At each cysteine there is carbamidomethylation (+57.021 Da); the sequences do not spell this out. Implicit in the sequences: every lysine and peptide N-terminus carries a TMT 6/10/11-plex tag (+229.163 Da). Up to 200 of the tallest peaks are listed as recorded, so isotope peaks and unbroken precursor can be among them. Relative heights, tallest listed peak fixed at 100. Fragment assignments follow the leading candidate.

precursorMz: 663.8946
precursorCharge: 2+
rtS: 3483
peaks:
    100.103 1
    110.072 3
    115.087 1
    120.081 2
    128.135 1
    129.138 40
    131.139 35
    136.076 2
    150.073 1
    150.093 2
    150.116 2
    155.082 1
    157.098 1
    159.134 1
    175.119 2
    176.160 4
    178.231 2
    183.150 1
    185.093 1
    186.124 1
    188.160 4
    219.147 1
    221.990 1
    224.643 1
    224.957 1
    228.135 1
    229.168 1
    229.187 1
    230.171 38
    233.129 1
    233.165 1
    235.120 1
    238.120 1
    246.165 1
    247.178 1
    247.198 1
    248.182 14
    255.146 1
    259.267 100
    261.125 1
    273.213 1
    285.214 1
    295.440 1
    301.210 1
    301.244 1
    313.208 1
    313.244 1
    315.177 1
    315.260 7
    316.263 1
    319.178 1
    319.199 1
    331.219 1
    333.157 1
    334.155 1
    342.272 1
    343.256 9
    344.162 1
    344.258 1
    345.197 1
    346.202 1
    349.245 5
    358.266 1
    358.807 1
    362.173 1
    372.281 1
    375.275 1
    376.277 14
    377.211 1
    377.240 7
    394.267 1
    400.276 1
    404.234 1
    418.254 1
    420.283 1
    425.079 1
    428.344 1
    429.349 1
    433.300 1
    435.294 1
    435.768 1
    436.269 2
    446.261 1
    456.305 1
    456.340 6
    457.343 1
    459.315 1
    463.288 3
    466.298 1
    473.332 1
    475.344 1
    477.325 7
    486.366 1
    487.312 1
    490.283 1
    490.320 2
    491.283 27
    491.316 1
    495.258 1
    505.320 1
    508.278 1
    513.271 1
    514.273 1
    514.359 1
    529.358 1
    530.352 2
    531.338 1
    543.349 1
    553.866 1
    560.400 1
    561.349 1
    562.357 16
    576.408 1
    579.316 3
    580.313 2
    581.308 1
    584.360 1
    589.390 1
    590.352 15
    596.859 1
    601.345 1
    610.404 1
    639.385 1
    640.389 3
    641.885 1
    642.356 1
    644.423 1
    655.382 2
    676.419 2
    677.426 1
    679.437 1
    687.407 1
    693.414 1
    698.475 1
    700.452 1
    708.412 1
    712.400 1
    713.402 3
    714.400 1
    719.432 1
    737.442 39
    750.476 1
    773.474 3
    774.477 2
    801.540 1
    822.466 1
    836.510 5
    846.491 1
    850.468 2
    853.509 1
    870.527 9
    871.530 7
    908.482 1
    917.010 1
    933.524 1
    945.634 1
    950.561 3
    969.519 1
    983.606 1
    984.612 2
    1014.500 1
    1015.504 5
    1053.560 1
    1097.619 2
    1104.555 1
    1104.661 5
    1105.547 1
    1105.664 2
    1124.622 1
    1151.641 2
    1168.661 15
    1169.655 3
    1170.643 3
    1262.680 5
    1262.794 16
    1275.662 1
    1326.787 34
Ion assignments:
y1 +K 376.277
y2 +T 477.325
y3 +Y 640.389
y4 +P 737.442
y5 +V 836.510
y6 +N 950.561
b1 +F 377.240
b2 +N 491.283
b3 +V 590.352
b4 +P 687.407
b5 +Y 850.468
y1-H2O 358.266
y2-H2O 459.315
y4-H2O 719.432
y6-NH3 933.524
a1 349.245
a2 463.288
a3 562.357
precursor-NH3++ 655.382
precursor 1326.787
internal PYT-H2O 344.162
internal PYT 362.173
imm F 120.081
imm Y 136.076
cleaved tag 230.171
reporter 128.135
reporter 129.138
reporter 131.139
Best match: FNVPYTK
ID confidence: 0.99
Alternative assignments: nothing close
Mods: only the fixed ones
Formula: C58[13C]8H101N11[15N]2O15
Monoisotopic mass: 1325.7749 Da
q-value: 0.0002
From protein: Putative ring-cleaving dioxygenase MhqO (mhqO, P96693)
Taxon: Bacillus subtilis
Precursor neutral mass: 1325.775 Da

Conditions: Origin (species): Bacillus subtilis PY79. Proteins were proteolysed with trypsin. Analysis was carried out on Orbitrap Fusion.